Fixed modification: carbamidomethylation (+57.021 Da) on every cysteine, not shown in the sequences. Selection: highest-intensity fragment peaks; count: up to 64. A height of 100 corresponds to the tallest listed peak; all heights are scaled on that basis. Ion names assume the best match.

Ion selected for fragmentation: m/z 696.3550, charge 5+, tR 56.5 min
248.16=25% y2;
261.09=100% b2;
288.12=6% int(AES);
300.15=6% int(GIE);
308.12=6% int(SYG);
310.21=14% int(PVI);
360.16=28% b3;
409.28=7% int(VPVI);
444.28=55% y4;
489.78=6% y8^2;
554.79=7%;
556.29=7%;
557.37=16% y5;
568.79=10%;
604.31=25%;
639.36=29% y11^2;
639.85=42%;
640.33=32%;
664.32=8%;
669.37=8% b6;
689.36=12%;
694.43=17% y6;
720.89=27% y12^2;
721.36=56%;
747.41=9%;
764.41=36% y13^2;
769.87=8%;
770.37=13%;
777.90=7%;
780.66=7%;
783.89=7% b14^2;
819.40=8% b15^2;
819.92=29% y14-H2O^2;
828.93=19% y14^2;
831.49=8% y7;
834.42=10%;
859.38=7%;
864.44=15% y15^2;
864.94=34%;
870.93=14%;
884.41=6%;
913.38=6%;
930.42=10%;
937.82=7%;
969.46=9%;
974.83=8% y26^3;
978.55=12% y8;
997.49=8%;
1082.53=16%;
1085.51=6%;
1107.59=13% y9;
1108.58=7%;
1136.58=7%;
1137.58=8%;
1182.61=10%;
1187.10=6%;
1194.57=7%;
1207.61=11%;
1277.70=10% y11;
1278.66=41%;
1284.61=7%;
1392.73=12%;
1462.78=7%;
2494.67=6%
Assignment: MEVPVIVSNHPEYAALAESYGIEFHHLPVTK
Reliability: very high
Mods: none
Calculated mass: 3476.7439 Da
Precursor mass error: -1.5 ppm
Intensity explained: 50%
Cleavages seen: 18 of 30
Source protein: ACT domain-containing protein (FUG_LOCUS237157, A0A2H3H4M6)
Residues the ladder does not order: M1-E2, P4-V5, V7-A14, G21-I22, P28-V29, T30-K31

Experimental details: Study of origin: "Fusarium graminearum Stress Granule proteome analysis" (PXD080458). The sample was obtained from Fusarium graminearum. Stress granule-enriched fraction separated by SDS-PAGE; bands excised and trypsin digested; EASY-nLC-1000 with PepMap C18, 90 min gradient; Q Exactive, positive mode, data-dependent top-10 HCD. Experimental condition: extract: stress granule-enriched fraction. Proteins were cut into peptides with trypsin. Data acquired on Q Exactive.